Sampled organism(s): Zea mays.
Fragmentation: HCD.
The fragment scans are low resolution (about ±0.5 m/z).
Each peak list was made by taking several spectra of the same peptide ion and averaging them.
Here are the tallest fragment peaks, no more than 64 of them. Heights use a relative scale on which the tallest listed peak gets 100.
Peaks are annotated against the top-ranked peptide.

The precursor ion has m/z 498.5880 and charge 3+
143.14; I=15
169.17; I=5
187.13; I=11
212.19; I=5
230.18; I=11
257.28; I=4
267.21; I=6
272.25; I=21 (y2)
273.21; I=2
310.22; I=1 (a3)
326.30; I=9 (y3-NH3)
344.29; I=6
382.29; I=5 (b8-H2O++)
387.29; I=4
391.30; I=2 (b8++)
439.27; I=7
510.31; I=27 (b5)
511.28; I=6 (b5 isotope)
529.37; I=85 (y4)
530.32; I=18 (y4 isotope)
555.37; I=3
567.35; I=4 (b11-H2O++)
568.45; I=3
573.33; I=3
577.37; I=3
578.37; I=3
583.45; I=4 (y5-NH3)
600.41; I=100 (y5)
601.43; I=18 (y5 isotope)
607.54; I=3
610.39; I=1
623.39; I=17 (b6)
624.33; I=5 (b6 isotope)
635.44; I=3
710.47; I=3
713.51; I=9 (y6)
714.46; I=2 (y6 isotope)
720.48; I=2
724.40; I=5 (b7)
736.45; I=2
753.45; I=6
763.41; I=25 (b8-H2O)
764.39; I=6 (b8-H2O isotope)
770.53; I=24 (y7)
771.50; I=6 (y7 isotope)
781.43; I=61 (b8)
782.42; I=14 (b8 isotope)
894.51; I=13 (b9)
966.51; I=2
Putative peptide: AHEGDITGIAWAPR
How sure: 99%
PTMs: none
Theoretical neutral mass: 1492.7423 Da
Explained intensity: 81%